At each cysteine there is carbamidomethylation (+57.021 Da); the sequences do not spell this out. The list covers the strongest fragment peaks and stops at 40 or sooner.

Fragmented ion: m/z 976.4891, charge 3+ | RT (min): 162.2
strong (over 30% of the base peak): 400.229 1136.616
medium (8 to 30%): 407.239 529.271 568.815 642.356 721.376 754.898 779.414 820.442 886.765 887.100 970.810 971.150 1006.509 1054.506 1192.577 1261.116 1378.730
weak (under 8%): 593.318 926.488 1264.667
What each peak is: 400.23 y4, 529.27 y5 +E, 642.36 y6 +L, 779.41 y7 +H, 926.49 y8 +F, 1136.62 y10 +PL, 568.82 y10++, 1264.67 y11 +Q, 1378.73 y12 +N, 1054.51 y20++, 1261.12 y23++ +WQV, 886.77 y24+++ +H, 407.24 b4, 593.32 b5 +W, 721.38 b6 +Q, 820.44 b7 +V, 1006.51 b9 +AD, 1192.58 b11 +GE, 970.81 precursor-NH3+++, 887.10 y24+++ M+1, 971.15 precursor-NH3+++ M+1
Top hit: VAVHWQVADGEQASANQPLFHLEGPAR
Assignment confidence: 99%
PTMs: none
Elemental formula: C130H195N39O39
Monoisotopic mass: 2926.4474 Da
Share of listed intensity explained: 98%
Protein match: Probable nicotinate-nucleotide pyrophosphorylase [carboxylating] (nadC, Q88PR1)
Residues: 70-96
Organism: Pseudomonas putida
Order not fixed by the main ion series: V1-V3, A8-D9, G10-E11, Q12-A15, P18-L19, G24-R27

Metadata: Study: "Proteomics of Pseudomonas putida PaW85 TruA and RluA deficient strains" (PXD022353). This one is from Pseudomonas putida KT2440. Recorded for this sample: strain: PaW85 (KT2440 isogenic); material: whole cells; genotype: rluA deletion; medium: M9 glucose + casamino acids; time: mid-log phase. The proteins were cleaved with trypsin. MS instrument: LTQ Orbitrap XL.